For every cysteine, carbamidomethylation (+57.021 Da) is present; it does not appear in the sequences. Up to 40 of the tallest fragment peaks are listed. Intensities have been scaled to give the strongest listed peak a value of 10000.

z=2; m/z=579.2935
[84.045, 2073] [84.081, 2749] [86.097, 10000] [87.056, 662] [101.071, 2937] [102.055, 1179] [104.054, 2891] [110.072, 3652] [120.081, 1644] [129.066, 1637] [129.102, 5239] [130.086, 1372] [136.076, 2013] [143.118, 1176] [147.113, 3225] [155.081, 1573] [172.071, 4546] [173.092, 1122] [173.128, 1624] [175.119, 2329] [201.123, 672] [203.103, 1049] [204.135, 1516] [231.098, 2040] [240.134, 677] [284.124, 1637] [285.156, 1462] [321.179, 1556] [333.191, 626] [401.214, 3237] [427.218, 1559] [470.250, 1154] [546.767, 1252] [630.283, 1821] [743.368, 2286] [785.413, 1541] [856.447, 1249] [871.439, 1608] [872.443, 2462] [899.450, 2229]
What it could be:
* ATELLNDPER (near certain)
Mods: none | Error: +0.0 ppm | Share of listed intensity explained: 34% | Bonds covered: 6 of 9 | From protein: CCR4-NOT transcription complex subunit 1 (NEMVEDRAFT_v1g90783, A7RRG5) | Organism: Nematostella vectensis | Measured neutral mass: 1156.572 Da
Fragment matches: Imm-E-H2O = 84.045 | Imm-L/I = 86.097 | Imm-N = 87.056 | Imm-E = 102.055 | b2-H2O = 155.081 | b2 = 173.092 | y1 = 175.119 | b3-H2O = 284.124 | y3 = 401.214 | y5 = 630.283 | y6 = 743.368 | y7 = 856.447

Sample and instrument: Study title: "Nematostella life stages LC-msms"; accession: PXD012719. In terms of species, the sample is from Nematostella vectensis. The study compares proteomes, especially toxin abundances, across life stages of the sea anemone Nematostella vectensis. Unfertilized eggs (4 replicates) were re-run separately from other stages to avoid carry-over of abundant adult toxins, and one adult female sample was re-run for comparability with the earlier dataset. Protein digestion was performed with trypsin. For these measurements the instrument was Q Exactive and fragmentation was done by HCD.